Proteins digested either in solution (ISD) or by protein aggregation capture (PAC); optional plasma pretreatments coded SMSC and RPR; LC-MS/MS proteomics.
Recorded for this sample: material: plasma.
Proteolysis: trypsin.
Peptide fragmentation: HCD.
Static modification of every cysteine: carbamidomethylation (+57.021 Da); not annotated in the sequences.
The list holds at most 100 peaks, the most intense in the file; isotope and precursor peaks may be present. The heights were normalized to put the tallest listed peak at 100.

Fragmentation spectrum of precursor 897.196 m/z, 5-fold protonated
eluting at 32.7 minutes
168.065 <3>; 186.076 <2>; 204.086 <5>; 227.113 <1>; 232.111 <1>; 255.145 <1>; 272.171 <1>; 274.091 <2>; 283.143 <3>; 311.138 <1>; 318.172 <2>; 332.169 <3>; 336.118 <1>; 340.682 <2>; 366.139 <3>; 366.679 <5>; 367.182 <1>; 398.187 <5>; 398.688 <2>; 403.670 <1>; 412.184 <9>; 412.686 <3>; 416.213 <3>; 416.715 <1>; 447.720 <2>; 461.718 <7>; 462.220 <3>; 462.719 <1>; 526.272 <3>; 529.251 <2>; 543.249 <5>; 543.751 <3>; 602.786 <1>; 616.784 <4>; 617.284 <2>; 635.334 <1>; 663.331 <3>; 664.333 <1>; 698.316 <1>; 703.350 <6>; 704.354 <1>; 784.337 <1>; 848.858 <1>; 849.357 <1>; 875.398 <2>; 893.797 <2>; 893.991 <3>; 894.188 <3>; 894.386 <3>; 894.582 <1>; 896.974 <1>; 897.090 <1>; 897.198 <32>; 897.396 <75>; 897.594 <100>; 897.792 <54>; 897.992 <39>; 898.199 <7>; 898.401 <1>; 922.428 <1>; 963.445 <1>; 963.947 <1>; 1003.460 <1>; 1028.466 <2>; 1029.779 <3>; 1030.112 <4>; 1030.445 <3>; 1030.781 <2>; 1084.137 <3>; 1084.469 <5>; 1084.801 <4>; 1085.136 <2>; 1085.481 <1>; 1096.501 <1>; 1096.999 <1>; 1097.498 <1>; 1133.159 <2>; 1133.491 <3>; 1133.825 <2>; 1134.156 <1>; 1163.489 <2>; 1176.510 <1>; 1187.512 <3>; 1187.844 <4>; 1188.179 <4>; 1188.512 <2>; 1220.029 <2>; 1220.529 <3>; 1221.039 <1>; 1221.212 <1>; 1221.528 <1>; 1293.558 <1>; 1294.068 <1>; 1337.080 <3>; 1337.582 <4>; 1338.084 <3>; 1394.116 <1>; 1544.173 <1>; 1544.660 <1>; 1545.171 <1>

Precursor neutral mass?
The m/z less the proton mass (1.00728), all multiplied by 5, is 4480.944 Da.

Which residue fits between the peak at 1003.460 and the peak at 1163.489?
Observed difference: 160.029. Matching residue: cysteine (C) with carbamidomethylation. Residue mass: 160.031.

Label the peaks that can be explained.
227.113 -> b2-NH3, 255.145 -> y2-NH3, 272.171 -> y2, 283.143 -> int YF-CO, 311.138 -> int YF, 332.169 -> b6++, 336.118 -> int YGD, 403.670 -> b7-NH3++, 412.184 -> b7++, 412.686 -> b7++ isotope, 461.718 -> b8++, 462.220 -> b8++ isotope, 462.719 -> b8++ 2nd isotope, 526.272 -> b5, 543.249 -> b9++, 543.751 -> b9++ isotope, 616.784 -> b10++, 617.284 -> b10++ isotope, 635.334 -> a6, 663.331 -> b6, 664.333 -> b6 isotope, 698.316 -> b11++, 703.350 -> y6, 704.354 -> y6 isotope, 784.337 -> b13++, 848.858 -> b14++, 849.357 -> b14++ isotope, 875.398 -> y8, 893.797 -> prec-NH3^5, 893.991 -> prec-NH3^5 isotope, 894.188 -> prec-NH3^5 2nd isotope, 894.386 -> prec-NH3^5 3rd isotope, 897.198 -> prec^5, 897.396 -> prec^5 isotope, 897.594 -> prec^5 2nd isotope, 897.792 -> prec^5 3rd isotope, 922.428 -> b8, 963.445 -> y17++, 963.947 -> y17++ isotope, 1003.460 -> y9, 1029.779 -> y27+++, 1030.112 -> y27+++ isotope, 1030.445 -> y27+++ 2nd isotope, 1030.781 -> y27+++ 3rd isotope, 1084.137 -> y28+++, 1084.469 -> y28+++ isotope, 1084.801 -> y28+++ 2nd isotope, 1085.136 -> y28+++ 3rd isotope, 1096.501 -> y19++, 1096.999 -> y19++ isotope, 1097.498 -> y19++ 2nd isotope, 1133.159 -> y29+++, 1133.491 -> y29+++ isotope, 1133.825 -> y29+++ 2nd isotope, 1134.156 -> y29+++ 3rd isotope, 1163.489 -> y10, 1176.510 -> y20++, 1187.512 -> y30+++, 1187.844 -> y30+++ isotope, 1188.179 -> y30+++ 2nd isotope, 1188.512 -> y30+++ 3rd isotope, 1220.029 -> y21++, 1220.529 -> y21++ isotope, 1221.039 -> y21++ 2nd isotope, 1293.558 -> y22++, 1294.068 -> y22++ isotope, 1337.080 -> y23++, 1337.582 -> y23++ isotope, 1338.084 -> y23++ 2nd isotope, 1544.173 -> y27++

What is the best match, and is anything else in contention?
{"SRPANHCVYFYGDEISFSCHETSRFSAICQGDGTWSPR": "99%"}

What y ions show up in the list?
y2, y6, y8, y9, y10, y17, y19, y20, y21, y22, y23, y27, y28, y29 and y30.

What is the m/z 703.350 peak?
m/z 703.350 is identified as y6, representing the last 6 residues (GTWSPR), charge 1+.

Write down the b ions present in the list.
b5, b6, b7, b8, b9, b10, b11, b13 and b14.